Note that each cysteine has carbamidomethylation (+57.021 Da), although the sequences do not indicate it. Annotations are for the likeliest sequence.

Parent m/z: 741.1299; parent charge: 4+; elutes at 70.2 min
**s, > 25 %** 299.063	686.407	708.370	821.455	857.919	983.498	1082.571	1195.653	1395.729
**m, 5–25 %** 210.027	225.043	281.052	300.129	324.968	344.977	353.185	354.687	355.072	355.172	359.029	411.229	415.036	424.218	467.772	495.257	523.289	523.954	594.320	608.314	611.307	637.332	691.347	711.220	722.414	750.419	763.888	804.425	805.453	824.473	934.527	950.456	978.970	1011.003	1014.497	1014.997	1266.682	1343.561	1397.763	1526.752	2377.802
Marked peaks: 686.407 [y6]; 983.498 [y8 +CH]; 1082.571 [y9 +V]; 1195.653 [y10 +L]; 1266.682 [y11 +A]; 1395.729 [y12 +E]; 1526.752 [y13 +M]; 763.888 [y13 2+]; 857.919 [y15 2+ +GM]; 950.456 [y18 2+ +GGA]; 978.970 [y19 2+ +G]; 1014.497 [y20 2+ +A]; 353.185 [b4]; 424.218 [b5 +A]; 495.257 [b6 +A]; 594.320 [b7 +V]; 708.370 [b8 +N]; 821.455 [b9 +L]; 934.527 [b10 +I]; 805.453 [y7-H2O]; 691.347 [b8-NH3]; 804.425 [b9-NH3]; 523.289 [internal PPSAAV]; 1014.997 [y20 2+ M+1]
Top hit: APPSAAVNLIAGGGAGMMEALVCHPLDTIK
P(correct): 0.98
Formula: C128H213N35O39S3
Calculated mass: 2960.4922 Da
Error: -0.6 ppm
Share of listed intensity explained: 69%
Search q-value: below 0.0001
From protein: Uncharacterized protein (FUG_LOCUS323943, A0A2H3G3C8)
Protein's organism: Gibberella zeae
Measured neutral mass: 2960.490 Da
Stretches of unproven order: A1-S4, G13-A15, G16-M17, C23-H24, P25-K30

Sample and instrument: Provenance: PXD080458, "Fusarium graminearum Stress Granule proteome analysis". Sample: Fusarium graminearum. Conditions of this sample: extract: stress granule-enriched fraction. Peptides were produced with trypsin as the protease. The instrument used was Q Exactive.